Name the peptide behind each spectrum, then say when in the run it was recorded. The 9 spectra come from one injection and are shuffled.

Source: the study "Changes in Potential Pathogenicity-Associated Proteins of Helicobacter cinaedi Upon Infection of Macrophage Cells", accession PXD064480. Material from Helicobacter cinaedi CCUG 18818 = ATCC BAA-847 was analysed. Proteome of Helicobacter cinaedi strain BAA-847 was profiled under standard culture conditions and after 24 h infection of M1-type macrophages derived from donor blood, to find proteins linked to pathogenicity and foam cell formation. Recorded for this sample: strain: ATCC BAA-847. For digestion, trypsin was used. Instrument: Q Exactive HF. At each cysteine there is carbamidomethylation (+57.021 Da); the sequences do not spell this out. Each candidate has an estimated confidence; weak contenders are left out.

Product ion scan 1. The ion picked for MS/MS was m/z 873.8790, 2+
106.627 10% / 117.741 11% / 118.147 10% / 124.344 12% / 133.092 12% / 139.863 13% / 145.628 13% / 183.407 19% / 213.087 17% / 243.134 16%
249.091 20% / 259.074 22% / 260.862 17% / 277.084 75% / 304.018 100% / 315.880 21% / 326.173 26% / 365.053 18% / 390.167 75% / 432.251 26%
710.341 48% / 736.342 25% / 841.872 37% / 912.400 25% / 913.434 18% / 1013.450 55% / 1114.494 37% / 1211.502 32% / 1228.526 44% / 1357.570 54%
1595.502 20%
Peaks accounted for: 277.084 [b2]; 390.167 [b3]; 1013.450 [y8]; 1357.570 [y11]; 710.341 [y5]; 1228.526 [y10]; 1114.494 [y9]; 841.872 [precursor-CH4SO++]; 1211.502 [y10-NH3]; 432.251 [y3]; 912.400 [y7]; 259.074 [b2-H2O]; 249.091 [a2]; 213.087 [b2-CH4SO]; 243.134 [int(EI)]
Best hit: M(+15.99)EIENTTSDYDREK - 99%
Eluted at 35.6 min

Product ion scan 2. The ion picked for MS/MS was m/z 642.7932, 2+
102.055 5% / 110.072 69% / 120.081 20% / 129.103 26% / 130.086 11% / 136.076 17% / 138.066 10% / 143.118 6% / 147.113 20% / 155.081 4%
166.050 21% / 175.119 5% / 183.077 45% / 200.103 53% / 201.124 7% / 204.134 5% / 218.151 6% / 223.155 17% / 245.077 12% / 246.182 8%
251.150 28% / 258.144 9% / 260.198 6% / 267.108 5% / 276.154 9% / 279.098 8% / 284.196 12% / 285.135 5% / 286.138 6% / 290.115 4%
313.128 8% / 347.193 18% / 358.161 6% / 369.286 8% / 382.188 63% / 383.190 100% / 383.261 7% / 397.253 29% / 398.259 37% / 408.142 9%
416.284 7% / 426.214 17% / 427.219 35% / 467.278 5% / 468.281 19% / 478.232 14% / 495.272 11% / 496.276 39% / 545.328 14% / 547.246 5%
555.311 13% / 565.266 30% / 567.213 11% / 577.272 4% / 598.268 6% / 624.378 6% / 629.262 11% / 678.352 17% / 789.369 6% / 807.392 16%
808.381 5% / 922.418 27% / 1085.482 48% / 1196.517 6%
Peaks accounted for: 200.103 [b2]; 1085.482 [y9]; 183.077 [b2-NH3]; 565.266 [y5]; 922.418 [y8]; 129.103 [y1-H2O]; 147.113 [y1]; 347.193 [y3]; 136.076 [Imm-Y]; 678.352 [y6]; 807.392 [y7]; 478.232 [y4]; 130.086 [y1-NH3]; 408.142 [int(YDE)]; 276.154 [y2]; 258.144 [y2-H2O]; 598.268 [y10-H2O++]; 1196.517 [y10-NH3]; 358.161 [int(DEL)]; 102.055 [Imm-E]; 290.115 [int(SMA)]
Best hit: AQYDELSMAEK - 99%
Eluted at 61.1 min

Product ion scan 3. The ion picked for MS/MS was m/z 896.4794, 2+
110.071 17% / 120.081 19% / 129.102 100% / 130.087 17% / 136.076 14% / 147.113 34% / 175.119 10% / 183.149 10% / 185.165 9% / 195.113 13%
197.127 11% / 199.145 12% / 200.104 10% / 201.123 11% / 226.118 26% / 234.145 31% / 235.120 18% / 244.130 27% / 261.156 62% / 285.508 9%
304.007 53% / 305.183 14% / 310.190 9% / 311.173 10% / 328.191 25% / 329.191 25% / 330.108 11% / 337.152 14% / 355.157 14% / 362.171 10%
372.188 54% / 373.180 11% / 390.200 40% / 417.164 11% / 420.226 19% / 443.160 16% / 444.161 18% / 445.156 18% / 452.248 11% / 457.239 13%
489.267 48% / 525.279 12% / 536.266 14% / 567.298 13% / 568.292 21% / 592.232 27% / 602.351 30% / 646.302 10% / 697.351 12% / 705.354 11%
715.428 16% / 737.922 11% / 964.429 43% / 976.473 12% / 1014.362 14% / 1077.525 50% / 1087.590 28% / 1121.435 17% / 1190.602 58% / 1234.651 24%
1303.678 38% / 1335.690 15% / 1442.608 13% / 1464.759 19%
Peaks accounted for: 129.102 [y1-H2O]; 261.156 [y2]; 1190.602 [b11]; 372.188 [y3-H2O]; 1077.525 [b10]; 489.267 [y4]; 964.429 [b9]; 390.200 [y3]; 1303.678 [b12]; 147.113 [y1]; 602.351 [y5]; 1087.590 [y10]; 244.130 [y2-NH3]; 328.191 [b3]; 1234.651 [y11]; 1464.759 [y13]; 120.081 [Imm-F]; 130.087 [y1-NH3]; 715.428 [y6]; 1335.690 [y12]; 457.239 [b4]; 705.354 [b6]; 311.173 [b3-NH3]; 200.104 [int(AQ)]; 310.190 [b3-H2O]
Best hit: KAQETFGSDILLVENK - 99%
Eluted at 85.6 min

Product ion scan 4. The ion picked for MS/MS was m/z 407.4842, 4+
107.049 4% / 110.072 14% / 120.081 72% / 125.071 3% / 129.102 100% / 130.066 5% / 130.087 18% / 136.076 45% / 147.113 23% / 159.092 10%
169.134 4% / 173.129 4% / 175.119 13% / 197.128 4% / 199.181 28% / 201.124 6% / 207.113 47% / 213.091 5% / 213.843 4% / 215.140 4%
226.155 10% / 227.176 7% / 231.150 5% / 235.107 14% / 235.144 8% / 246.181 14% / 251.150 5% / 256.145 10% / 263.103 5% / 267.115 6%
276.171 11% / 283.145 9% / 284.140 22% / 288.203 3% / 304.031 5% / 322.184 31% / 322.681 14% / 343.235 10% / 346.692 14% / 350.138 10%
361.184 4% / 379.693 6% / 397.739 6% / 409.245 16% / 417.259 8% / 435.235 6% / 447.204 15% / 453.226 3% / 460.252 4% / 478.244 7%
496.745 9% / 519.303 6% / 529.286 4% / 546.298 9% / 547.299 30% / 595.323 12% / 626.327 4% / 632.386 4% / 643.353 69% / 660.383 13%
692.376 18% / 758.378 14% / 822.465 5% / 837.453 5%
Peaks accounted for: 129.102 [y1-H2O]; 120.081 [Imm-F]; 136.076 [Imm-Y]; 547.299 [int(PKPSH)]; 147.113 [y1]; 130.087 [y1-NH3]; 692.376 [y5]; 409.245 [y3]; 447.204 [int(PWY)]; 110.072 [Imm-H]; 346.692 [y5++]; 246.181 [y2]; 660.383 [int(PKPSHI)]; 595.323 [y4]; 276.171 [b2]; 159.092 [Imm-W]; 435.235 [int(PSHI)]; 822.465 [b7]
Best hit: FKPKPSHIPWYVK - 99%
Likely also present: ILSFDPENKR (3+, m/z 406.89): 175.119 [y1]; 227.176 [b2]; 417.259 [y3]; 546.298 [y4]; 643.353 [y5]; 758.378 [y6]
Eluted at 55.9 min

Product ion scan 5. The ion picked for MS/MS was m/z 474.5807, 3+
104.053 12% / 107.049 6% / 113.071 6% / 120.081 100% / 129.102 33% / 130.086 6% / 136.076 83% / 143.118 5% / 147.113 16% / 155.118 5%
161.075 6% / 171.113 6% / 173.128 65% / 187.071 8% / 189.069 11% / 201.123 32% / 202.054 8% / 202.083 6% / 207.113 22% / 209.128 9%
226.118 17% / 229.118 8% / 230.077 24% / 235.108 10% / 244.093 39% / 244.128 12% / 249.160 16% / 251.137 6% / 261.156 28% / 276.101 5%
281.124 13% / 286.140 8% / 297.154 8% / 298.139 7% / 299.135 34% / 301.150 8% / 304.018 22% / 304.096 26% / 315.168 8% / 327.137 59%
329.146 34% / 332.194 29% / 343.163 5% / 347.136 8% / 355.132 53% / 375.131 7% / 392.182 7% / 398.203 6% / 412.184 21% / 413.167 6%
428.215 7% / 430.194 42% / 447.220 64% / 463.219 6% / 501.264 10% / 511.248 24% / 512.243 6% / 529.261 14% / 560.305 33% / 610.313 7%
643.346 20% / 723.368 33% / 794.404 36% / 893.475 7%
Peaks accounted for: 136.076 [Imm-Y]; 173.128 [a2]; 447.220 [y4]; 430.194 [b4]; 794.404 [y7]; 329.146 [int(VND)]; 129.102 [y1-H2O]; 560.305 [y5]; 723.368 [y6]; 201.123 [b2]; 332.194 [y3]; 261.156 [y2]; 511.248 [b5-H2O]; 230.077 [int(ND)]; 207.113 [int(AY-CO)]; 412.184 [b4-H2O]; 147.113 [y1]; 529.261 [b5]; 244.128 [y2-NH3]; 235.108 [int(AY)]; 501.264 [a5]; 229.118 [int(ID)]; 187.071 [int(DA)]; 297.154 [b3-H2O]; 315.168 [b3]; 428.215 [int(VNDV)]; 392.182 [int(YID)]; 298.139 [b3-NH3]; 893.475 [y8]; 463.219 [int(AYID)]; 171.113 [int(VA)]; 413.167 [b4-NH3]; 130.086 [y1-NH3]; 202.083 [int(ND-CO)]; 143.118 [int(VA-CO)]
Best hit: TVNDVVAYIDANK - 99%
Eluted at 95.1 min

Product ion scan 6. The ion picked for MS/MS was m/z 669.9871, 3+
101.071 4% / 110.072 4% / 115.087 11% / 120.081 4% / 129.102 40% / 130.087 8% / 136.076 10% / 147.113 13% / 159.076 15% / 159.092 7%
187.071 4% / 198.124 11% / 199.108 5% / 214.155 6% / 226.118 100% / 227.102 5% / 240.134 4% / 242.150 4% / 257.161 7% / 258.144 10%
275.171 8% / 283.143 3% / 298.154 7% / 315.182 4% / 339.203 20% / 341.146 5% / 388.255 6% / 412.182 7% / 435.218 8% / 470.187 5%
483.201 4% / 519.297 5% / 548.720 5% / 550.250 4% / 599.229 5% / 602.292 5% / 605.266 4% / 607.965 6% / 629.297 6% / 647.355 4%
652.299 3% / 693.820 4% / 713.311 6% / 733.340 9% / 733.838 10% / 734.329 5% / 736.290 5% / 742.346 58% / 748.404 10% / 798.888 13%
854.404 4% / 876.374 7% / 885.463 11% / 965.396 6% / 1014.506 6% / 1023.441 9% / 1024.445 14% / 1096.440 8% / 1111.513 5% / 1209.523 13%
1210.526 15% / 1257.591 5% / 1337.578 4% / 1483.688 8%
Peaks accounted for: 742.346 [y12++]; 129.102 [y1-H2O]; 339.203 [int(PQI)]; 159.076 [a2]; 798.888 [y13++]; 147.113 [y1]; 885.463 [y7]; 733.838 [y12-NH3++]; 258.144 [y2-NH3]; 748.404 [y6]; 275.171 [y2]; 130.087 [y1-NH3]; 1483.688 [y12]; 412.182 [b4]; 257.161 [y2-H2O]; 607.965 [y15+++]; 1014.506 [y8]; 629.297 [y10++]; 388.255 [y3]; 734.329 [b7-NH3]; 1257.591 [y10]; 519.297 [y4]; 341.146 [int(PEN)]; 736.290 [int(PENEEH)]; 470.187 [int(PENE)]; 599.229 [int(PENEE)]; 854.404 [y14-NH3++]; 110.072 [Imm-H]; 693.820 [y11++]; 647.355 [y5]; 187.071 [b2]; 101.071 [Imm-Q]
Best hit: DAPQIPENEEHTQMLQK - 99%
Likely also present: KWFYYDSSNK (2+, m/z 669.31): 315.182 [b2]; 435.218 [y4]; 550.250 [y5]; 713.311 [y6]; 876.374 [y7]; 1023.441 [y8]; 1209.523 [y9]
Eluted at 60.6 min

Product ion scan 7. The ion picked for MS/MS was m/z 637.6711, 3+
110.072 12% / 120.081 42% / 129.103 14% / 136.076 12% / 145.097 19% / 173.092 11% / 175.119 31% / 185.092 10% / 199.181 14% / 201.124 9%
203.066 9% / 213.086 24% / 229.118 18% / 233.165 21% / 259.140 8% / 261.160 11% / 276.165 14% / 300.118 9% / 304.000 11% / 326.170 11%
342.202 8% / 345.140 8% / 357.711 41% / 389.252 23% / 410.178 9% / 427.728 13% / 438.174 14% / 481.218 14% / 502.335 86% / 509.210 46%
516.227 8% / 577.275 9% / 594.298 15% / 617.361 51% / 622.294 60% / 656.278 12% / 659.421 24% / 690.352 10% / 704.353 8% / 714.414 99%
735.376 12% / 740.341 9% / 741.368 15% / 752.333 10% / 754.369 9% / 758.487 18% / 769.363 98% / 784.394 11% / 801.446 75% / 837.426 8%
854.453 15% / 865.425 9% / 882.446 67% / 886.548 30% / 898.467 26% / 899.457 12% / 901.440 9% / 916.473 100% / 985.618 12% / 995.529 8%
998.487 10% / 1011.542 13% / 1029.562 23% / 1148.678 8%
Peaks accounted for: 916.473 [y8]; 714.414 [y6]; 769.363 [b7]; 502.335 [y4]; 801.446 [y7]; 882.446 [b8]; 622.294 [b6]; 617.361 [y5]; 509.210 [b5]; 120.081 [Imm-F]; 357.711 [y6++]; 175.119 [y1]; 898.467 [y8-H2O]; 213.086 [int(PD)]; 1029.562 [y9]; 389.252 [y3]; 233.165 [int(IF-CO)]; 229.118 [int(LD)]; 741.368 [a7]; 854.453 [y15-NH3++]; 594.298 [a6]; 481.218 [a5]; 276.165 [y2]; 438.174 [b4]; 1011.542 [y9-H2O]; 110.072 [Imm-H]; 261.160 [int(IF)]; 326.170 [int(PDI)]; 185.092 [int(SP)]; 752.333 [b7-NH3]; 201.124 [int(LD-CO)]; 300.118 [int(DSP)]; 203.066 [int(DS)]; 865.425 [b8-NH3]; 410.178 [a4]; 342.202 [int(LLD)]; 995.529 [b9]; 259.140 [y2-NH3]
Best hit: GENHAIFLLDSPDIITR - 99%
Likely also present: TADDLIEATQDTGAYVQVSGVLKR (4+, m/z 638.33): 173.092 [b2]; 516.227 [b5]; 659.421 [y6]; 758.487 [y7]; 886.548 [y8]; 985.618 [y9]; 1148.678 [y10]
Eluted at 110.6 min

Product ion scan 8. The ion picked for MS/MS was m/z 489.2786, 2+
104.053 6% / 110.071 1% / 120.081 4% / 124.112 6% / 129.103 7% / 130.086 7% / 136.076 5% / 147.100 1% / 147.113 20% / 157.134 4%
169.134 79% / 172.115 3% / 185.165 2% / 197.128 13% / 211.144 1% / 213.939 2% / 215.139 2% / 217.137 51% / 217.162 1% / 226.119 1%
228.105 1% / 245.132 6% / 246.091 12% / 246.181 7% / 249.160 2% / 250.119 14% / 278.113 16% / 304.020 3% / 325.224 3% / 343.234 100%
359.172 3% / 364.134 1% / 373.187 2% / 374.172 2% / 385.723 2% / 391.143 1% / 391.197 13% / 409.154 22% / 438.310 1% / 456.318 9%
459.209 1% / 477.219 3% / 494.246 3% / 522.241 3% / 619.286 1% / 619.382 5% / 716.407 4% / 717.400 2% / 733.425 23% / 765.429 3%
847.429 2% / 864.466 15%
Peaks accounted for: 343.234 [y3]; 169.134 [int(PV-CO)]; 217.137 [a2]; 733.425 [y6]; 409.154 [int(MNY)]; 147.113 [y1]; 278.113 [int(NY)]; 864.466 [y7]; 250.119 [int(NY-CO)]; 197.128 [int(PV)]; 391.197 [int(NYI)]; 246.091 [int(MN)]; 456.318 [y4]; 130.086 [y1-NH3]; 129.103 [y1-H2O]; 246.181 [y2]; 104.053 [Imm-M]; 245.132 [b2]; 136.076 [Imm-Y]; 619.382 [y5]; 359.172 [b3]; 494.246 [a4]; 325.224 [y3-H2O]; 522.241 [b4]; 438.310 [y4-H2O]; 211.144 [int(IP)]
Best hit: IMNYIPVK - 99%
Eluted at 71.6 min

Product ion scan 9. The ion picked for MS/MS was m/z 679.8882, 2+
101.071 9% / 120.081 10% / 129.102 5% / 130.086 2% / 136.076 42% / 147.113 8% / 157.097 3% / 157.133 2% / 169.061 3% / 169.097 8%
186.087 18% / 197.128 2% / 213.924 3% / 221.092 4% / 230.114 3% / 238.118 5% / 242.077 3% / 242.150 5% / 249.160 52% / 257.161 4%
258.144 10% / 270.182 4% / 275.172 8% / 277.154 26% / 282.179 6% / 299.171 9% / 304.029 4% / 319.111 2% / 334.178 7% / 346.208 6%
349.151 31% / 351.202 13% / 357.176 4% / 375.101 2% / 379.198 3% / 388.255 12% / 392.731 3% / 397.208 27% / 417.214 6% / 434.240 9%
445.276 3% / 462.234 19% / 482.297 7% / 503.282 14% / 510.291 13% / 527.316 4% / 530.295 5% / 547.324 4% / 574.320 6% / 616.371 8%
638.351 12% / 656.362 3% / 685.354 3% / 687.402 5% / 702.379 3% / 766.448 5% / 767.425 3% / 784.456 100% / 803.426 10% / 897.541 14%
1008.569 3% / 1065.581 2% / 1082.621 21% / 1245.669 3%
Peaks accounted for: 784.456 [y7]; 249.160 [a2]; 136.076 [Imm-Y]; 349.151 [int(YGQ)]; 397.208 [int(PAID)]; 277.154 [b2]; 1082.621 [y10]; 462.234 [b4]; 186.087 [int(GQ)]; 897.541 [y8]; 503.282 [y4]; 510.291 [int(PAIDL)]; 638.351 [int(PAIDLQ)]; 388.255 [y3]; 258.144 [y2-NH3]; 101.071 [Imm-Q]; 299.171 [int(GQI)]; 434.240 [a4]; 616.371 [y5]; 147.113 [y1]; 275.172 [y2]; 169.097 [int(PA)]; 334.178 [b3]; 282.179 [int(IPA)]; 129.102 [y1-H2O]; 687.402 [y6]; 766.448 [y7-H2O]; 242.150 [int(QI)]; 357.176 [int(DLQ)]; 257.161 [y2-H2O]; 221.092 [int(YG)]; 767.425 [y7-NH3]; 392.731 [y7++]; 1008.569 [y9-NH3]; 130.086 [y1-NH3]
Best hit: IYGQIPAIDLQK - 99%
Eluted at 92.8 min